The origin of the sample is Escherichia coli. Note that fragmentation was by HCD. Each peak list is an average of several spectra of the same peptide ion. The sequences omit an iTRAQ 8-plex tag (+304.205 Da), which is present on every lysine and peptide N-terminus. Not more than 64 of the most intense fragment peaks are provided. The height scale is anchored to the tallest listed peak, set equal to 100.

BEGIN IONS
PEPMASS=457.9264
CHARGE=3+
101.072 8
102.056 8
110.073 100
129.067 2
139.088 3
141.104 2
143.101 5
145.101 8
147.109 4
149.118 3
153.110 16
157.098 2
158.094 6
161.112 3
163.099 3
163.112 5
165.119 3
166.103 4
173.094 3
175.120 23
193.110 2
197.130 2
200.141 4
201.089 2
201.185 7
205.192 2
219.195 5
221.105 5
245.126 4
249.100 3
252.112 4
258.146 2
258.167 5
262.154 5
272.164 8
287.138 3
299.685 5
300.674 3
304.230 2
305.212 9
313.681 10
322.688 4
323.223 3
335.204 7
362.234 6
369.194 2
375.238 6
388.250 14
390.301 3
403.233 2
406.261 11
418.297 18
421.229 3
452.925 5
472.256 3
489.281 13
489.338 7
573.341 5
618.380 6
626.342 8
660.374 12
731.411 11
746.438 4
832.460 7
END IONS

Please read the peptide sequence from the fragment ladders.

For the precursor at m/z 457.9264 in charge state 3+, the neutral mass is 1370.757 Da.

y-ion ladder, read starting at the C-terminus, from H2O plus a proton (19.018):
y1 175.120: +156.102 = R
y2 262.154: +87.034 = S
y3 375.238: +113.084 = L/I
y4 489.281: +114.043 = N
y5 626.342: +137.061 = H
From the last y ion up to MH+: 745.42 = residues not identified by this step

In the b series, reading runs from the N-terminus and begins at a proton (1.007):
b1 418.297: +417.290 = L/I with the terminal +304.21
b2 489.338: +71.041 = A
b3 618.380: +129.042 = E
b4 746.438: +128.058 = Q

The spectrum matches IAEQHNISR, whose calculated mass is 1370.757 Da. These steps cannot tell L from I.

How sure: 99%
Fragment annotation: Imm-Q = 101.072, Imm-E = 102.056, Imm-H = 110.073, y1-NH3 = 158.094, int AE-CO = 173.094, y1 = 175.120, int AE = 201.089, y2-NH3 = 245.126, int HN = 252.112, y2 = 262.154, whole tag = 305.212, y6-NH3++ = 369.194, y3 = 375.238, a1 = 390.301, b1 = 418.297, y4-NH3 = 472.256, y4 = 489.281, b2 = 489.338, b3 = 618.380, y5 = 626.342, b4 = 746.438